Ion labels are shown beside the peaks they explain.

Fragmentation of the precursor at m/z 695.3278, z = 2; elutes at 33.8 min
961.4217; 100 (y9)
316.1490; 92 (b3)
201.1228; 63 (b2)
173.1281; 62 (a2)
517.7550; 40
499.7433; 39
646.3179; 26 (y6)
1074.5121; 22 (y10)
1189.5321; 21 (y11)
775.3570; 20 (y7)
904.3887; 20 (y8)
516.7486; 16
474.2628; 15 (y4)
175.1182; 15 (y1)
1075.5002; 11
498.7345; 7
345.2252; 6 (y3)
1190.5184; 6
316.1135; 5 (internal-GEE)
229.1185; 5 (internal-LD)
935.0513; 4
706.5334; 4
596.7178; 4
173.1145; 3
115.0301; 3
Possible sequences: {"SLDIGEEGDEAVR": 0.99}
Formula: C56H92N16O25 | Explained intensity: 78% | Backbone bonds with an ion: 9 of 12 | Measured neutral mass: 1388.641 Da | Specificity: one end was not made by the enzyme | Order not shown by the fragments: S1-L2, G8-D9, A11-V12

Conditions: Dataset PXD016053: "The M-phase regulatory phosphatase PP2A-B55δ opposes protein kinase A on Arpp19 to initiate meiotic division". Species sampled: Xenopus laevis. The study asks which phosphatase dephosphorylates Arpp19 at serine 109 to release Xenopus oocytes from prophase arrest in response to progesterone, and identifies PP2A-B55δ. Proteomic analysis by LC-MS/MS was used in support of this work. Enzymatic digestion was performed using trypsin. Recorded on Q Exactive Plus.